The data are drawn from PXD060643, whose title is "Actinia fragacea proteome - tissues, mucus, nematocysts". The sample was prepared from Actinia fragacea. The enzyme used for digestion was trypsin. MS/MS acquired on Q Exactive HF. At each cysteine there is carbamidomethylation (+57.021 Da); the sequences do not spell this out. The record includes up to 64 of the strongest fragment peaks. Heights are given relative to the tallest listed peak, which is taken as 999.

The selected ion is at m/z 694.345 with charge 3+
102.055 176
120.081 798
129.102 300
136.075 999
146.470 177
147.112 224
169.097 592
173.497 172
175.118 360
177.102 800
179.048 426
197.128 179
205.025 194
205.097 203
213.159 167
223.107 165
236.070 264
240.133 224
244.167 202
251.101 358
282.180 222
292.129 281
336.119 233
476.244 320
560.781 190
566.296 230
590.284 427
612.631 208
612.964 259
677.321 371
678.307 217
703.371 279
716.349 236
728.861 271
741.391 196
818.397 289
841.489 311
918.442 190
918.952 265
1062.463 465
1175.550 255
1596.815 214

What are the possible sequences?
GFSYVAPALLDEDLNSNQK - confident

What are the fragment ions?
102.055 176 imm(E)
120.081 798 imm(F)
129.102 300 y1-H2O+
136.075 999 imm(Y)
146.470 177 unknown
147.112 224 y1+
169.097 592 internal AP
173.497 172 unknown
175.118 360 unknown
177.102 800 a2+
179.048 426 unknown
197.128 179 unknown
205.025 194 unknown
205.097 203 b2+
213.159 167 unknown
223.107 165 internal SY-CO
236.070 264 unknown
240.133 224 internal APA
244.167 202 unknown
251.101 358 internal SY
282.180 222 internal PAL
292.129 281 b3+
336.119 233 unknown
476.244 320 y4+
560.781 190 unknown
566.296 230 unknown
590.284 427 y5+
612.631 208 unknown
612.964 259 unknown
677.321 371 unknown
678.307 217 unknown
703.371 279 y6+
716.349 236 unknown
728.861 271 y13++
741.391 196 unknown
818.397 289 y7+
841.489 311 unknown
918.442 190 unknown
918.952 265 unknown
1062.463 465 y9+
1175.550 255 y10+
1596.815 214 unknown

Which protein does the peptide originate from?
Ribosomal protein S6 kinase (LOC116305820, A0A6P8IWA5, Actinia tenebrosa), residues 375 to 393.

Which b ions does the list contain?
b2 and b3.

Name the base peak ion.
It is imm(Y) at m/z 136.075: the immonium ion of tyrosine.

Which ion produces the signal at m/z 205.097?
m/z 205.097 is labelled b2+, which refers to the first 2 residues (GF), charge 1+.